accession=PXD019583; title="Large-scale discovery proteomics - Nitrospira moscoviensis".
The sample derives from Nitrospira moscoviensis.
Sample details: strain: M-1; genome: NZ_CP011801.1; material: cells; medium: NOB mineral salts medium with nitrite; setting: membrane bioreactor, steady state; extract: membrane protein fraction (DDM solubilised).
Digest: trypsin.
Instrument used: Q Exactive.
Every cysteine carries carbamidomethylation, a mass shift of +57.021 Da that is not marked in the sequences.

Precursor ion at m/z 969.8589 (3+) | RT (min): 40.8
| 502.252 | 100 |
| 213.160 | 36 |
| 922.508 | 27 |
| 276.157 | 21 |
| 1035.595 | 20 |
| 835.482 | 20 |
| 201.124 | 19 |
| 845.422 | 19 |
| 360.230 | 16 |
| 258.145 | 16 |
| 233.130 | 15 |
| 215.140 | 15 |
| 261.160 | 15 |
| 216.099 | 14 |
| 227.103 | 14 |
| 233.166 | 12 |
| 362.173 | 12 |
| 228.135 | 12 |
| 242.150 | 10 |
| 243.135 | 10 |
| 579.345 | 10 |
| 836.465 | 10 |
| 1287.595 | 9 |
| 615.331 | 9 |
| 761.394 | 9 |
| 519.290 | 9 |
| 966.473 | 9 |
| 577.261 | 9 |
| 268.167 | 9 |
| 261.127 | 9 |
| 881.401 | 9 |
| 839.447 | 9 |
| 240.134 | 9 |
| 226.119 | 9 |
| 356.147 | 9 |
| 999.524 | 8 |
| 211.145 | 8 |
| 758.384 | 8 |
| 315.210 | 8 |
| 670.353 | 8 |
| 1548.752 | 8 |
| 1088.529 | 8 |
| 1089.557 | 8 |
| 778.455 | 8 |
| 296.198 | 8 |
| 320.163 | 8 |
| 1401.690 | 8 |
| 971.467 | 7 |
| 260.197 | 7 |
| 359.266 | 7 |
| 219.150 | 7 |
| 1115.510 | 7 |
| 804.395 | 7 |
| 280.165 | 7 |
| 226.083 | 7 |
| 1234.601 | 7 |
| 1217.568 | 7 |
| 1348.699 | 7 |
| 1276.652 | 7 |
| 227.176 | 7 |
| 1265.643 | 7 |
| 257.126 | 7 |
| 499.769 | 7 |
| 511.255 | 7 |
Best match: VLFLTSFADDHTVLEAILSGAQGYVLK
Match confidence: 0.90
Chemical formula: C135H211N31O40
Error: +4.1 ppm
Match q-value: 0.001
Ion assignments: 260.197 y2 +LK, 359.266 y3 +V, 579.345 y5 +GY, 778.455 y7 +AQ, 835.482 y8 +G, 922.508 y9 +S, 1035.595 y10 +L, 213.160 b2 +VL, 360.230 b3 +F, 1265.643 y24-H2O++, 216.099 internal-SGA, 240.134 internal-LSG-H2O, 257.126 internal-GAQ, 258.145 internal-LSG, 320.163 internal-GYV